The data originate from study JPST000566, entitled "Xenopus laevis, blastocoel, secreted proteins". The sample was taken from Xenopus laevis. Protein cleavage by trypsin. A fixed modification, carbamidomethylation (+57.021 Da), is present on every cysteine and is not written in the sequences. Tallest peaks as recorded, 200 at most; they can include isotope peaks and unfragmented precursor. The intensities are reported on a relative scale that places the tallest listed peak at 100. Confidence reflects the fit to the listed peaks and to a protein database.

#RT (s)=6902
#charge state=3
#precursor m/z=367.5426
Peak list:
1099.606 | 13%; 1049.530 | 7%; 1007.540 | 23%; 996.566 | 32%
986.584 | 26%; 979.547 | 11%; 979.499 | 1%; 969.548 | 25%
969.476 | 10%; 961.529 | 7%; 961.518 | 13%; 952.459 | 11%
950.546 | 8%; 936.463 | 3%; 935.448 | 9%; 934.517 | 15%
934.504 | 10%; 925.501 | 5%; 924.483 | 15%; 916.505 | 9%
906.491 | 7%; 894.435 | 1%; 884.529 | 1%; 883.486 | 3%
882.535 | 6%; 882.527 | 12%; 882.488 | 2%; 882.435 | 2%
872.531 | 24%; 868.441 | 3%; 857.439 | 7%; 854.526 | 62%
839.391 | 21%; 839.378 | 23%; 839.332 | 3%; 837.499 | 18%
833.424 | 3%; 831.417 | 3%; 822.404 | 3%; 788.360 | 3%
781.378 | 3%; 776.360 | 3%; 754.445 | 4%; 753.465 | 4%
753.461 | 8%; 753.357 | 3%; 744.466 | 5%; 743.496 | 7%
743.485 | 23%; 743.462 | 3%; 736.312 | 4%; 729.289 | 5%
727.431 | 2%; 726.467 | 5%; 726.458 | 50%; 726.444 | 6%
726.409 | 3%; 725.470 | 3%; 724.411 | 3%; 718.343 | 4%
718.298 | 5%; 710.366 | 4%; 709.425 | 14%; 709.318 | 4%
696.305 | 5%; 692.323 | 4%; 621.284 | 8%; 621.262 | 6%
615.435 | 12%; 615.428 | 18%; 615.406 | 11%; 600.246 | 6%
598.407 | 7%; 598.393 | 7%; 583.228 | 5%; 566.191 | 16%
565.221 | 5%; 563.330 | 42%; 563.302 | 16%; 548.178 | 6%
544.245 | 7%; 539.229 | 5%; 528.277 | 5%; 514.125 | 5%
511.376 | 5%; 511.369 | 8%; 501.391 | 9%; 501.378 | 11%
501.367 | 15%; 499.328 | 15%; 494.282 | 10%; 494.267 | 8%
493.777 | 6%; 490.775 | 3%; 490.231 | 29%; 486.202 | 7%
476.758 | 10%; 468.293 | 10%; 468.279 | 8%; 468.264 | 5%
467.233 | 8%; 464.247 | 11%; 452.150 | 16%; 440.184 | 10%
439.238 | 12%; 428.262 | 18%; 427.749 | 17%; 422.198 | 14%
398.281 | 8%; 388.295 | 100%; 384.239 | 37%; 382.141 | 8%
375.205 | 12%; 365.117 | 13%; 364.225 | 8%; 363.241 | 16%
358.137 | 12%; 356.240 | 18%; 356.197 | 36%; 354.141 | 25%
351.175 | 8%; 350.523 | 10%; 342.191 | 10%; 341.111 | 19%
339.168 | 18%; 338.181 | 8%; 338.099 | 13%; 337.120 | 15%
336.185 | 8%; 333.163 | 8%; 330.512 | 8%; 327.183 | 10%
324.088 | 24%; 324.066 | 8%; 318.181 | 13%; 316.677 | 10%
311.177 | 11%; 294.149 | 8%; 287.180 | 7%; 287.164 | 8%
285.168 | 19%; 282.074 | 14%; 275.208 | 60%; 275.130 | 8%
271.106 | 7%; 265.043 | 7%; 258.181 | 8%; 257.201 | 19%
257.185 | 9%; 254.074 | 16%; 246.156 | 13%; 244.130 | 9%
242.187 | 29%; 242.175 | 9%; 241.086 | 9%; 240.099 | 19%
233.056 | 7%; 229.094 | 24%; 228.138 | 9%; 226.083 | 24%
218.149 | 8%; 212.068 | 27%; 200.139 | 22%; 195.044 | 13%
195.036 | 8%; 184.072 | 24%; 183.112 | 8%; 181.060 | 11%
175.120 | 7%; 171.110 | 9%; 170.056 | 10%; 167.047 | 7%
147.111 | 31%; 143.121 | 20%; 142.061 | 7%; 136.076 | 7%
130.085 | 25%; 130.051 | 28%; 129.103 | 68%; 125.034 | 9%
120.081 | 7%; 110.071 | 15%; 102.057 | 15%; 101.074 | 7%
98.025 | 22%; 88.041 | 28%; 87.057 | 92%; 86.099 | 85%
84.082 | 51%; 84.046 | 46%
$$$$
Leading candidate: NNEQNILKK - very strong
Modifications: none
Mass error: +6.7 ppm
Intensity explained: 39%
Bond coverage: 8 of 8
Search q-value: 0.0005
Neutral mass: 1099.606 Da
Peak identities: 84.05 immonium E-H2O | 84.08 immonium K-NH3 | 86.10 immonium L/I | 87.06 a1 | 101.07 immonium Q | 102.06 immonium E | 129.10 y1-H2O | 130.09 y1-NH3 | 147.11 y1 | 212.07 b2-NH3 | 229.09 b2 | 257.20 y2-H2O | 258.18 y2-NH3 | 275.21 y2 | 341.11 b3-NH3 | 356.20 QNI internal | 358.14 b3 | 388.30 y3 | 427.75 y7-H2O++ | 428.26 y7-NH3++ | 486.20 b4 | 493.78 y8++ | 501.38 y4 | 583.23 b5-NH3 | 598.39 y5-NH3 | 600.25 b5 | 615.43 y5 | 696.31 b6-NH3 | 726.46 y6-NH3 | 743.49 y6 | 854.53 y7-H2O | 872.53 y7 | 969.55 y8-NH3 | 986.58 y8